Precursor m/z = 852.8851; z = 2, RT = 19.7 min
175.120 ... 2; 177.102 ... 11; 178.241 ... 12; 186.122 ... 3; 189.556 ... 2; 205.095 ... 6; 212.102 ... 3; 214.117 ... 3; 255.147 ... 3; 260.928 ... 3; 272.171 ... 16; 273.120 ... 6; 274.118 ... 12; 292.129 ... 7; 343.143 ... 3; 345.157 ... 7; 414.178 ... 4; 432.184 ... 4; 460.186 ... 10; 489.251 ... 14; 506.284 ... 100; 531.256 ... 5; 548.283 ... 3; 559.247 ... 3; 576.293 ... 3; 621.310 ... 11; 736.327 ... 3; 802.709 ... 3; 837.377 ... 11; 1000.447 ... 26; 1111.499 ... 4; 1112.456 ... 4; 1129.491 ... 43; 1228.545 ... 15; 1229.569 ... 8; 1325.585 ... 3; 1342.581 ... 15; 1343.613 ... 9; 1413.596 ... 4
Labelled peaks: [(175.120, "y1"), (177.102, "a2"), (186.122, "int NV-CO"), (205.095, "b2"), (214.117, "int NV"), (255.147, "y2-NH3"), (272.171, "y2"), (273.120, "int SAN"), (274.118, "b3-H2O"), (292.129, "b3"), (345.157, "b4-H2O"), (460.186, "b5-NH3"), (489.251, "y4-NH3"), (506.284, "y4"), (559.247, "b6-NH3"), (621.310, "y5"), (736.327, "y6"), (837.377, "y7"), (1000.447, "y8"), (1111.499, "y9-H2O"), (1112.456, "y9-NH3"), (1129.491, "y9"), (1228.545, "y10"), (1325.585, "y11-NH3"), (1342.581, "y11")]
Rank 1: GFSANVEYTDDPHPR (near certain)
Formula: C74H105N21O26
Monoisotopic mass: 1703.7540 Da
Cleavages seen: 12 of 14
Precursor neutral mass: 1703.756 Da

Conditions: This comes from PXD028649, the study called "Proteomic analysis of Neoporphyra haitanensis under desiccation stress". The sample under study is from Pyropia haitanensis. Sample details: material: thalli; treatment: desiccation to 5% relative water content. Enzyme: trypsin. How were the spectra acquired? On Orbitrap Fusion Lumos, using HCD.